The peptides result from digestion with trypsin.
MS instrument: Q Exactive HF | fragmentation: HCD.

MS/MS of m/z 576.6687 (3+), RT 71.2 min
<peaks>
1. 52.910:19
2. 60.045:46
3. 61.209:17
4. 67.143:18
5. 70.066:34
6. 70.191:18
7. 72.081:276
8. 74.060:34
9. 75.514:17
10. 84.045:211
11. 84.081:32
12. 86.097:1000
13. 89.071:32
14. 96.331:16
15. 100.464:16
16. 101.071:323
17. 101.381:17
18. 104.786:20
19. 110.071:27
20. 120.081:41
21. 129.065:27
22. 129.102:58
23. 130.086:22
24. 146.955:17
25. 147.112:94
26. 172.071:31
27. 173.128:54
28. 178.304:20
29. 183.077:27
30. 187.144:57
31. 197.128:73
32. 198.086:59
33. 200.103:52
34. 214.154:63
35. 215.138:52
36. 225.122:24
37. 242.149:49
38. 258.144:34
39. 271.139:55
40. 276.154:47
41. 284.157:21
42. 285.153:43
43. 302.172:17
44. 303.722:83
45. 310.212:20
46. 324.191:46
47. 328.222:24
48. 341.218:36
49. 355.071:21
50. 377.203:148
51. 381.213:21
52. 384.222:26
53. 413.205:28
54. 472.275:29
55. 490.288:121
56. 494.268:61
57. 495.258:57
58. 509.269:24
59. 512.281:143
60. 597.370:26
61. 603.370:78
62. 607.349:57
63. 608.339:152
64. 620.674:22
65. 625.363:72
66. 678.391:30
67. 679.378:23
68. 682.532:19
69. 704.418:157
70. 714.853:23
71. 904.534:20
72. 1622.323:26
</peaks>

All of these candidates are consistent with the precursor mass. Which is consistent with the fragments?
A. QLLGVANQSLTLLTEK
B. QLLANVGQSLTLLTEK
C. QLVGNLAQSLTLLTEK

QLVGNLAQSLTLLTEK, labeled C. Ion matches (b and y): 9 for A, 9 for B and 12 for C.

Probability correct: 99%
Interpreted peaks: 147.11 is y(1), 74.06 is y(1)²⁺, 276.15 is y(2), 377.20 is y(3), 490.29 is y(4), 603.37 is y(5), 704.42 is y(6), 904.53 is y(8), 242.15 is b(2), 341.22 is b(3), 512.28 is b(5), 625.36 is b(6), 129.10 is y(1)-H2O, 130.09 is y(1)-NH3, 258.14 is y(2)-H2O, 472.28 is y(4)-H2O, 225.12 is b(2)-NH3, 324.19 is b(3)-NH3, 381.21 is b(4)-NH3, 494.27 is b(5)-H2O, 495.26 is b(5)-NH3, 607.35 is b(6)-H2O, 608.34 is b(6)-NH3, 678.39 is b(7)-H2O, 679.38 is b(7)-NH3, 101.07 is a(1), 214.15 is a(2), 597.37 is a(6), 172.07 is int. GN, 187.14 is int. LT-CO, 197.13 is int. LT-H2O, 200.10 is int. AQ, 215.14 is int. LT, 271.14 is int. VGN, 285.15 is int. GNL, 302.17 is int. SLT, 310.21 is int. LTL-H2O, 328.22 is int. LTL, 384.22 is int. LVGN, 60.05 is Imm-S, 72.08 is Imm-V, 84.05 is Imm-E-H2O, 84.08 is Imm-K-NH3, 86.10 is Imm-L/I